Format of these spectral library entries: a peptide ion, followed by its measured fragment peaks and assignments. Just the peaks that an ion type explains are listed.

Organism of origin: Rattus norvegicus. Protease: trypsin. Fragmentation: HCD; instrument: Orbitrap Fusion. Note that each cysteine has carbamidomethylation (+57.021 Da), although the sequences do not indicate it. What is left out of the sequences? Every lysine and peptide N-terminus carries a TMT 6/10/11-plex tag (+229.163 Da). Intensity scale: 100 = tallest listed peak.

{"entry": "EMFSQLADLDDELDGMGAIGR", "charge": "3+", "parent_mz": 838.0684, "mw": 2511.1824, "Mz": [120.081,158.092,175.119,201.123,215.114,229.118,230.170,232.140,245.077,300.156,328.198,344.146,345.225,359.214,360.104,416.262,462.259,473.283,490.254,604.325,609.328,637.323,661.346,696.360,706.344,724.355,776.373,824.418,834.403,852.413,889.456,965.497,1018.499,1036.534,1133.527,1151.561,1248.552], "int": [20,8,21,20,9,9,14,29,8,10,7,8,13,29,8,9,7,28,54,9,14,54,91,7,26,37,34,26,22,100,23,27,15,15,14,37,16], "ion": ["imm F","y1-NH3+","y1+","internal DL-CO","y2-NH3+","internal DL","intact tag","y2+","internal DE","internal LAD","y3-NH3+","internal DLD","y3+","b1+","internal DDE","y4+","a2+","y5+","b2+","y6+","a3+","b3+","y7+","a4+","b4-H2O+","b4+","y8+","a5+","b5-H2O+","b5+","y9+","b6+","y10+","b7+","y11+","b8+","y12+"]}
Confidence: almost certain

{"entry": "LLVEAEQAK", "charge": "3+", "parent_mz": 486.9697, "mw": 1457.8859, "Mz": [173.092,183.077,201.087,224.160,230.170,315.260,343.255,376.277,428.344,447.313,456.339,527.413,555.408,557.361,558.346,575.372,656.455,684.450,686.404,704.414,727.492,755.487,856.534,884.529], "int": [7,5,7,3,48,17,56,77,11,82,99,10,75,4,29,25,15,100,5,5,5,31,3,8], "ion": ["internal EA-CO","internal EA-H2O","internal EA","y2++","intact tag","a1+","b1+","y1+","a2+","y2+","b2+","a3+","b3+","y3-H2O+","y3-NH3+","y3+","a4+","b4+","y4-H2O+","y4+","a5+","b5+","a6+","b6+"]}
Confidence: almost certain

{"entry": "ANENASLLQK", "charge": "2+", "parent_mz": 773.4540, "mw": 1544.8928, "Mz": [230.170,244.093,273.212,301.207,376.276,387.256,415.250,487.308,504.335,516.298,544.293,617.418,630.342,641.310,658.336,701.378,729.373,730.502,764.941,788.410,798.394,799.378,816.404,817.534,888.571,901.493,911.479,929.488,1002.614,1042.572,1170.630], "int": [100,4,15,25,30,5,16,5,22,13,18,17,5,4,27,12,19,9,7,8,11,5,36,11,7,10,8,20,4,11,7], "ion": ["intact tag","internal NE","a1+","b1+","y1+","a2+","b2+","y2-NH3+","y2+","a3+","b3+","y3+","a4+","b4-NH3+","b4+","a5+","b5+","y4+","parent-NH3++","a6+","b6-H2O+","b6-NH3+","b6+","y5+","y6+","a7+","b7-H2O+","b7+","y7+","b8+","b9+"]}
Confidence: almost certain

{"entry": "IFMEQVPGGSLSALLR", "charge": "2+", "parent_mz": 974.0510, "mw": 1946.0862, "Mz": [120.081,158.092,175.119,212.103,230.170,288.203,299.135,315.260,343.255,412.219,490.323,621.362,750.405,878.465,953.545,970.567,977.531,1326.727], "int": [13,5,20,5,100,11,10,26,24,5,22,14,15,19,5,21,11,6], "ion": ["imm F","y1-NH3+","y1+","internal PGG","intact tag","y2+","internal PGGS","a1+","b1+","internal PGGSL","b2+","b3+","b4+","b5+","y10-NH3+","y10+","b6+","y13+"]}
Confidence: almost certain

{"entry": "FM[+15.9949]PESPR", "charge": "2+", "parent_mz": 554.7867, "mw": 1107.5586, "Mz": [158.092,175.119,230.170,255.145,272.172,314.134,342.177,349.244,359.204,377.239,460.276,522.788,524.274,567.289,568.272,585.299,668.336,686.372,773.404], "int": [3,7,18,15,7,2,5,37,14,11,12,100,5,3,3,9,9,14,10], "ion": ["y1-NH3+","y1+","intact tag","y2-NH3+","y2+","internal PES","y3-NH3+","a1+","y3+","b1+","b2-CH4SO+","parent-CH4SO++","b2+","y5-H2O+","y5-NH3+","y5+","y6-CH4SO+","b4-CH4SO+","b5-CH4SO+"]}
Confidence: almost certain